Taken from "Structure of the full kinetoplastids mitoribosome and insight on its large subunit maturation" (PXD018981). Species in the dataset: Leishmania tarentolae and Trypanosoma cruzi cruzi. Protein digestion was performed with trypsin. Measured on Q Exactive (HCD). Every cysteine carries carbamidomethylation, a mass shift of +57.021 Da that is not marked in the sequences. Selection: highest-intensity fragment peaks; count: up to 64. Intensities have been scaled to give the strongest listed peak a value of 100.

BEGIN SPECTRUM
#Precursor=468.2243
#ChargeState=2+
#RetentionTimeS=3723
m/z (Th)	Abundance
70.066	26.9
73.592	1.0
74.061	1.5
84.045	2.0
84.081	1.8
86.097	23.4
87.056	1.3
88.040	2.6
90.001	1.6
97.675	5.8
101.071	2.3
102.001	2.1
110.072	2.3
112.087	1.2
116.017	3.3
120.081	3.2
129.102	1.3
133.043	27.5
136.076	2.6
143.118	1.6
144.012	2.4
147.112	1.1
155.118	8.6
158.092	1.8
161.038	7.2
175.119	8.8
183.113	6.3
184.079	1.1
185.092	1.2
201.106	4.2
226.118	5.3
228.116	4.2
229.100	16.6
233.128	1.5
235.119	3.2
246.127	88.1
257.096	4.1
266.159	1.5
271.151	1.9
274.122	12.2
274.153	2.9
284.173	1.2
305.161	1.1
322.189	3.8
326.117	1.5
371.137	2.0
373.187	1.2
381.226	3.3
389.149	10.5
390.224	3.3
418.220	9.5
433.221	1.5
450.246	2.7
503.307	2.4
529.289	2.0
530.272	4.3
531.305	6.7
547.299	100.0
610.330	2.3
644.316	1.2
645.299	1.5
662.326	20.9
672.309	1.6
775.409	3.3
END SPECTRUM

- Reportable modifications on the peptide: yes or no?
  No reportable modification.

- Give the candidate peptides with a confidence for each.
  CLDPQFR - 99%

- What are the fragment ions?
  70.066 is imm. P, 84.045 is imm. Q-NH3, 86.097 is imm. L/I, 88.040 is imm. D, 101.071 is imm. Q, 112.087 is imm. R-NH3, 120.081 is imm. F, 133.043 is a1, 158.092 is y1-NH3, 175.119 is y1, 226.118 is internal-PQ, 246.127 is a2, 274.122 is b2, 274.153 is y4(2+), 305.161 is y2-NH3, 322.189 is y2, 371.137 is b3-H2O, 373.187 is internal-PQF, 389.149 is b3, 433.221 is y3-NH3, 450.246 is y3, 529.289 is y4-H2O, 530.272 is y4-NH3, 547.299 is y4, 644.316 is y5-H2O, 645.299 is y5-NH3, 662.326 is y5, 775.409 is y6

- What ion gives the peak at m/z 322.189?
  The peak at m/z 322.189 is assigned to y2, which represents the last 2 residues (FR), charge 1+.

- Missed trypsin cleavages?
  No.

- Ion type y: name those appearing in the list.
  y1, y2, y3, y4, y5 and y6.